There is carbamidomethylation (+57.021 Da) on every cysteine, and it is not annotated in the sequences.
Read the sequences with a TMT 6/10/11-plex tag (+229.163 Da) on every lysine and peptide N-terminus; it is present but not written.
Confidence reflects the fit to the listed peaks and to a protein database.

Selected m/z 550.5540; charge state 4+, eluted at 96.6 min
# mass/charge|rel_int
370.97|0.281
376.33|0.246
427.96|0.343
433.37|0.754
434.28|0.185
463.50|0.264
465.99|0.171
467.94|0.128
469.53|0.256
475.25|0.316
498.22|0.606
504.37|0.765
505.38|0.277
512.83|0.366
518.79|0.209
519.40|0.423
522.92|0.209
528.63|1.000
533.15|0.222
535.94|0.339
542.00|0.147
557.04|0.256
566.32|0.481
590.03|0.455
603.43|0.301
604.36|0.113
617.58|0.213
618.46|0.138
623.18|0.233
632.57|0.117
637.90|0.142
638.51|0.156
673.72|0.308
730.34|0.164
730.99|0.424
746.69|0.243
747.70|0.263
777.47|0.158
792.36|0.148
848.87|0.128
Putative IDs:
#1 FIIHNALSHCCLAGK: secure
Modified residues: only the fixed ones | Theoretical neutral mass: 2198.1858 Da | Share of listed intensity explained: 57% | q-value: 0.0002 | Protein's organism: Homo sapiens | Precursor neutral mass: 2198.187 Da
Annotation: 376.33 y1+ | 433.37 y2+ | 504.37 y3+ | 617.58 y4+ | 777.47 y5+ | 637.90 y9++ | 673.72 y10++ | 730.34 y11++ | 603.43 b3+ | 370.97 b4++ | 427.96 b5++ | 463.50 b6++ | 475.25 b10+++ | 528.63 b11+++ | 566.32 b12+++ | 590.03 b13+++ | 434.28 y2+ iso1 | 505.38 y3+ iso1 | 604.36 b3+ iso1

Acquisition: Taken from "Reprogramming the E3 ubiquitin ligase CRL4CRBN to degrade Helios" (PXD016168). The biological material was derived from Homo sapiens. Sample details: run type: fraction series; strain: Jurkat; material: cells; health: T-cell acute lymphoblastic leukemia cell line; time: 4 hours; tmt channels: vehicle (DMSO) x3, ALV1 1 µM, ALV2 1 µM; fraction: 18. The peptides result from digestion with trypsin. Acquisition details: instrument Orbitrap Fusion Lumos, fragmentation CID. Low-resolution MS/MS; allow 0.5 m/z on fragment masses.